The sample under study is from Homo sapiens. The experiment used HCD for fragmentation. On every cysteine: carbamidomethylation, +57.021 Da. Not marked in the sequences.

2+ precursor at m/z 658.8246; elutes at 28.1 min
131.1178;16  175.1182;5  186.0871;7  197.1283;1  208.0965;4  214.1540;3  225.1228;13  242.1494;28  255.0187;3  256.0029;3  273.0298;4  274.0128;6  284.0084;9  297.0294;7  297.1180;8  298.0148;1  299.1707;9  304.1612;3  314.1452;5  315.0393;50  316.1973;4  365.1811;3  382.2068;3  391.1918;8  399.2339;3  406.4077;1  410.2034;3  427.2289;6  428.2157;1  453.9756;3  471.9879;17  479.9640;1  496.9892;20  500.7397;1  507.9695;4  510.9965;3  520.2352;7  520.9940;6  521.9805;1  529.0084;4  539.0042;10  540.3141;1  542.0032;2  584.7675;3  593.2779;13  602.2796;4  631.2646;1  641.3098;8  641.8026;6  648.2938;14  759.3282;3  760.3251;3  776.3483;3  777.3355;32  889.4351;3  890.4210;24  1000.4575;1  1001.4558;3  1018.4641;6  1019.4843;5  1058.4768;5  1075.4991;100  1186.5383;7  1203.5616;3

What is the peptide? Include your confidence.
IQGQIEQQ[Deamidated]SER, high

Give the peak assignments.
y1 at 175.1182 | y2 at 304.1612 | y3 at 391.1918 | y4 at 520.2352 | y5 at 648.2938 | y6 at 777.3355 | y7 at 890.4210 | y9 at 1075.4991 | y10 at 1203.5616 | y10^2 at 602.2796 | b2 at 242.1494 | b3 at 299.1707 | b4 at 427.2289 | b5 at 540.3141 | y5-17 at 631.2646 | y6-18 at 759.3282 | y8-17 at 1001.4558 | y8-18^2 at 500.7397 | y9-17 at 1058.4768 | y10-17 at 1186.5383 | y10-18^2 at 593.2779 | b2-17 at 225.1228 | b4-17 at 410.2034 | a2 at 214.1540 | a4 at 399.2339 | int QG at 186.0871 | int QGQ at 314.1452 | int GQIE at 428.2157

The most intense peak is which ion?
m/z 1075.4991 is due to y9, that is, the last 9 residues (GQIEQQSER), charge 1+.

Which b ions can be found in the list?
b2, b3, b4 and b5.